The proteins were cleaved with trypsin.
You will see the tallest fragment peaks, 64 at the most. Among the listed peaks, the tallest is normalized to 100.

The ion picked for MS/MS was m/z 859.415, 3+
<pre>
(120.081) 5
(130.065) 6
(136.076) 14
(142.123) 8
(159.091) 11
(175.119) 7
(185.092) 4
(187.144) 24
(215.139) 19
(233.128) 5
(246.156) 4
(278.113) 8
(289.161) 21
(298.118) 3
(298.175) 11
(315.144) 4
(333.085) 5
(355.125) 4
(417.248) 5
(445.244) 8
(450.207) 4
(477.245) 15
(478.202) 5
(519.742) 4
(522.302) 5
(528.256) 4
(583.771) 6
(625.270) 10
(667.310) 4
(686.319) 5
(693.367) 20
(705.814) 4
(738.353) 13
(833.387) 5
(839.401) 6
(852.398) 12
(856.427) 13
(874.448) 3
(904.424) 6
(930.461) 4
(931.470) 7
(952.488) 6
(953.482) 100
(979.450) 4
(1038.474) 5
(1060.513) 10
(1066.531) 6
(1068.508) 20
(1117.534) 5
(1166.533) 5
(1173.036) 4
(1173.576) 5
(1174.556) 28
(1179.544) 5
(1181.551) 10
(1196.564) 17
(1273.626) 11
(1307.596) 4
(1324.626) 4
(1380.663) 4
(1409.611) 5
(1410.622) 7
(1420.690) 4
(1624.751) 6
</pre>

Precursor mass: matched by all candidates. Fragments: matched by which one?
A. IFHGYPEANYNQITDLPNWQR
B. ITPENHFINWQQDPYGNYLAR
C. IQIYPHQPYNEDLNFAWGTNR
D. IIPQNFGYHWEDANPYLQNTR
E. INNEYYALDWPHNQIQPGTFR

B, namely ITPENHFINWQQDPYGNYLAR.

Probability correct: 99%
Marked peaks: imm(F) (120.081), imm(Y) (136.076), imm(W) (159.091), y1 (175.119), a2 (187.144), b2 (215.139), y2 (246.156), int(NY) (278.113), int(WQ) (315.144), y8^2+ (477.245), int(PENH) (478.202), y4 (522.302), int(PENHF) (625.270), y6 (693.367), int(PENHFI) (738.353), b7 (839.401), b14-NH3^2+ (852.398), y7 (856.427), b8 (952.488), y8 (953.482), b9 (1066.531), y9 (1068.508), y19-NH3^2+ (1173.036), y10-NH3 (1179.544), y19^2+ (1181.551), y10 (1196.564), y11-NH3 (1307.596), y11 (1324.626), b11 (1380.663), y13 (1624.751)